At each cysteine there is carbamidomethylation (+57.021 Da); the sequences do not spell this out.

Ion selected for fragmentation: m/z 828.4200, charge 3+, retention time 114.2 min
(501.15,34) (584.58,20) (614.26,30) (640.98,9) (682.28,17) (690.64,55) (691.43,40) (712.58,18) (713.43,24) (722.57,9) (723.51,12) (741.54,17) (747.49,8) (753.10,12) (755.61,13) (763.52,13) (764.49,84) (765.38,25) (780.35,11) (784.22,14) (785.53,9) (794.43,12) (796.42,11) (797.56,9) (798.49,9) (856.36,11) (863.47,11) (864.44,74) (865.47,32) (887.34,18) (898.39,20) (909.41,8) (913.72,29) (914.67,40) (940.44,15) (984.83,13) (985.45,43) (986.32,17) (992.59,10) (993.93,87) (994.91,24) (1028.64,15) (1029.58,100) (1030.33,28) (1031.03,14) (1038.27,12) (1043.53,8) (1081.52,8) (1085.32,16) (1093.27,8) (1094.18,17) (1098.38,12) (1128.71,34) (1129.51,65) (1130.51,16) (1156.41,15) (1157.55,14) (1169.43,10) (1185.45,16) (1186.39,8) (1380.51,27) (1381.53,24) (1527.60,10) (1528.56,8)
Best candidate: LIAQACVSIFPDSGHFNVDNIR(+10.01)
Confidence: 99%
Mods: a heavy SILAC label on R22
Elemental formula: C103[13C]6H169N27[15N]4O33S
Calculated mass: 2482.2302 Da
Mass error: +3.2 ppm
Protein: T-complex protein 1 subunit theta (CCT8, P50990)
Measured neutral mass: 2482.238 Da
Peak labels: y12^2 at 690.64, y13^2 at 764.49, b16-18^2 at 863.47, y15^2 at 864.44, y7 at 887.34, y17^2 at 993.93, y18^2 at 1029.58, y9 at 1081.52, y20^2 at 1129.51, y21^2 at 1185.45, y12 at 1380.51, y12+i at 1381.53, y13 at 1527.60, y13+i at 1528.56

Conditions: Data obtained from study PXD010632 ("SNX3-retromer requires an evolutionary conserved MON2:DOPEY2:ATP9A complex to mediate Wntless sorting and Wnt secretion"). Sample organism: Homo sapiens. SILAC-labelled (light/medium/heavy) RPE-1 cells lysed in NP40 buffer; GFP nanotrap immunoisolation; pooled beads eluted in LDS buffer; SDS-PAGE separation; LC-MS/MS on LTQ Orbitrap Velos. The sample: strain: RPE-1; material: cell lysate; extract: GFP nanotrap immunoprecipitation; silac channels: GFP (light), GFP-SNX3 (medium), GFP-SNX12 (heavy). The peptides come from proteins digested with trypsin. Note that the data were acquired on LTQ Orbitrap Velos with CID fragmentation. Expect fragment mass errors of up to 0.5 m/z.